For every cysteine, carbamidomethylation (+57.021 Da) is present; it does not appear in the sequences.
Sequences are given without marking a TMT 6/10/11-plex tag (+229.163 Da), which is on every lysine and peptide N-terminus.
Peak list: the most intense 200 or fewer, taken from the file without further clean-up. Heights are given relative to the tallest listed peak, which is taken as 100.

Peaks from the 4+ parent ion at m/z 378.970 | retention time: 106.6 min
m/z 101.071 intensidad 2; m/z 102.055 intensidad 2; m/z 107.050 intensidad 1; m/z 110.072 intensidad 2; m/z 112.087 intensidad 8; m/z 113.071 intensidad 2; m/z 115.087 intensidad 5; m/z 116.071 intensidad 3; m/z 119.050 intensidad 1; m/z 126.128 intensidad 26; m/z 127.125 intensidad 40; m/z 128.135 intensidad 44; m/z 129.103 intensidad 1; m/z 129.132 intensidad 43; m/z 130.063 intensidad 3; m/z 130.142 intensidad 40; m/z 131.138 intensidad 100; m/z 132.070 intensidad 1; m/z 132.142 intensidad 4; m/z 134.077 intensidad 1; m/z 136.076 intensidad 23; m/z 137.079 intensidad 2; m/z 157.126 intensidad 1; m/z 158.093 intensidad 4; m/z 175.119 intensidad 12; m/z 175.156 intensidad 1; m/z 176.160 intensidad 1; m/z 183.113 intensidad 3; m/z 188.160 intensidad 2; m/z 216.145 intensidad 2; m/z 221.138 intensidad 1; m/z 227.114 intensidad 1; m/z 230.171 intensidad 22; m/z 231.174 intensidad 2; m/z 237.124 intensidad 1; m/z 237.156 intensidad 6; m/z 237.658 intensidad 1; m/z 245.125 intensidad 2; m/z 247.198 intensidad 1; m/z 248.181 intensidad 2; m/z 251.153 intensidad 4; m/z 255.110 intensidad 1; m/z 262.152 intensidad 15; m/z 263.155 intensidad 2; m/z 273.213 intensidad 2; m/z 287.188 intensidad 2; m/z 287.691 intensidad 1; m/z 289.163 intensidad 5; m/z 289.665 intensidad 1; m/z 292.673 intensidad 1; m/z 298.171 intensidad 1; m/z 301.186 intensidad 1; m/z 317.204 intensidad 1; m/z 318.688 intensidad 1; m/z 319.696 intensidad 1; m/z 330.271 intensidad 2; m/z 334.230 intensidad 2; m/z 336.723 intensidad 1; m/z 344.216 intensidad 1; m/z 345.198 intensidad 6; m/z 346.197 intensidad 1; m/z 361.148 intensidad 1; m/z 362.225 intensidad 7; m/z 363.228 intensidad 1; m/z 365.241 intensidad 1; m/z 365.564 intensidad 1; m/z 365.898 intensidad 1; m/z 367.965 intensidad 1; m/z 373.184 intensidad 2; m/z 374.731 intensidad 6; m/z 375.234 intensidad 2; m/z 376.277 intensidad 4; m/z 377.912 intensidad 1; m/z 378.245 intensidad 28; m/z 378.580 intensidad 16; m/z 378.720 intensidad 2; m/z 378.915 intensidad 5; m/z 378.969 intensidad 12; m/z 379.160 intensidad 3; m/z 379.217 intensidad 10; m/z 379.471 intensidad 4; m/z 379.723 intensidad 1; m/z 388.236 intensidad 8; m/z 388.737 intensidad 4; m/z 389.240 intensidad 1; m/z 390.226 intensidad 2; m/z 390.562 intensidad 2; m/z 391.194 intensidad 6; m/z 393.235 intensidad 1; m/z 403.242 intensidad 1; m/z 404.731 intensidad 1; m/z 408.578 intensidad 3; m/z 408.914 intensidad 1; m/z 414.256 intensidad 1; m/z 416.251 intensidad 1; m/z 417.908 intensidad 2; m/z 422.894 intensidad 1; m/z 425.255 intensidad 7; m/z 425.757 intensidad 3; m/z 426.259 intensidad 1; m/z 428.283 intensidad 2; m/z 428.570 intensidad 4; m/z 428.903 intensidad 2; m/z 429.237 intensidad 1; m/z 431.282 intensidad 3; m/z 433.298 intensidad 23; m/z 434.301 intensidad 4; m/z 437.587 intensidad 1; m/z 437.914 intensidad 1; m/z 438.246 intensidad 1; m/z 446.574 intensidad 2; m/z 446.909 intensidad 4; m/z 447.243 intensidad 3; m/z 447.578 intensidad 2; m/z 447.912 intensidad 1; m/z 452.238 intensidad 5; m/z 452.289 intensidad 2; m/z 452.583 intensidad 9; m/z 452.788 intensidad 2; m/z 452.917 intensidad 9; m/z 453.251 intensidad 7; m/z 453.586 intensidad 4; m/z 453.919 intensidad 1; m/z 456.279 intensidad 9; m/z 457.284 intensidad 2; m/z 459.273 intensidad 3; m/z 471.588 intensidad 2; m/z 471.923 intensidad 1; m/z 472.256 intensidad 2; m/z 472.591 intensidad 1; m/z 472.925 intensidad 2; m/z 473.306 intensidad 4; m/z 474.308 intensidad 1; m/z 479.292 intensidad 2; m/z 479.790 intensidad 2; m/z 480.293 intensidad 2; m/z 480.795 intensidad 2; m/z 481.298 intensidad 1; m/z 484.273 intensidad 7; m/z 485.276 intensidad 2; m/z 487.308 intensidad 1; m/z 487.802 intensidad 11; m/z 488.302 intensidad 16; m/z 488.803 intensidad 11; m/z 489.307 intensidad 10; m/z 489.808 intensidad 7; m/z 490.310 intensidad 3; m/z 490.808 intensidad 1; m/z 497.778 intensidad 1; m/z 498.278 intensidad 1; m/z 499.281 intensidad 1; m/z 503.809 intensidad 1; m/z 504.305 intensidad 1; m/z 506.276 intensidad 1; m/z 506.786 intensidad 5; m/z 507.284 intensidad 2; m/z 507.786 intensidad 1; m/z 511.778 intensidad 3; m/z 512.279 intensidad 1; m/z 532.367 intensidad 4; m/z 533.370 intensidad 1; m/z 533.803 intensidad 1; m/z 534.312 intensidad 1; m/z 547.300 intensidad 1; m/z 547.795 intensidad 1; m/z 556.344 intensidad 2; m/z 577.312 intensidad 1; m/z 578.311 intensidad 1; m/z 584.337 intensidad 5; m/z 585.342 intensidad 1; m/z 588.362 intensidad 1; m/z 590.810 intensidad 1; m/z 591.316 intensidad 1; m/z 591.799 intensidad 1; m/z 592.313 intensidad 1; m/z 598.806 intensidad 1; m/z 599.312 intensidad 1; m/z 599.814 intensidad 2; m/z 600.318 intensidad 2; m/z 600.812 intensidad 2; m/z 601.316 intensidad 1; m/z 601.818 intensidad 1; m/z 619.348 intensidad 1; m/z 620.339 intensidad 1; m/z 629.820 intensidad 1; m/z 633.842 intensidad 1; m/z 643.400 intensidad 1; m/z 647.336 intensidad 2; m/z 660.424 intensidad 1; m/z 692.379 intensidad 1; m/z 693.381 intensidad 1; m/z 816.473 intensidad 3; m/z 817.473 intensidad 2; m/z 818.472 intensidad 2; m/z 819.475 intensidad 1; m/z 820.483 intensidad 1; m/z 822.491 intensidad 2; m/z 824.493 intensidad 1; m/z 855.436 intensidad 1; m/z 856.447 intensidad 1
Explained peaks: y1 (175.12); y2 (262.15); y3 (391.19); y4(2+) (374.73); y5(2+) (425.26); y6(2+) (506.79); y7(3+) (390.23); b1 (345.20); b2(2+) (251.15); b6(3+) (417.91); y1-NH3 (158.09); y2-NH3 (245.13); y3-H2O (373.18); y5-H2O(2+) (416.25); y6-H2O(2+) (497.78); b2-NH3 (484.27); b3-NH3 (647.34); a1 (317.20); a2 (473.31); precursor(4+) (378.97); E immonium (102.06); R-NH3 immonium (112.09); Y immonium (136.08); tag ion (230.17); tag reporter (126.13); tag reporter (127.13); tag reporter (128.14); tag reporter (129.13); tag reporter (130.14); tag reporter (131.14); tag reporter iso1 (132.14); Y immonium iso1 (137.08); tag ion iso1 (231.17); y2 iso1 (263.16); y4(2+) iso1 (375.23); precursor(4+) iso1 (379.22); precursor(4+) iso2 (379.47); precursor(4+) iso3 (379.72); y7(3+) iso1 (390.56); y5(2+) iso1 (425.76); y5(2+) iso2 (426.26); a2 iso1 (474.31); b2-NH3 iso1 (485.28); y6-H2O(2+) iso1 (498.28); y6(2+) iso1 (507.28); y6(2+) iso2 (507.79)
Hits:
- DRYTKESR (99%)
Elemental formula: C59[13C]8H111N17[15N]2O20
Monoisotopic mass: 1511.8462 Da
Explained intensity: 54%
Cleavages seen: 7 of 7
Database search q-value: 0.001
Organism: Mus musculus
Order not fixed by the main ion series: none

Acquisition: This sample is of Mus musculus origin. Digestion enzyme: trypsin. Fragment spectra were generated by HCD and measured on LTQ Orbitrap Elite.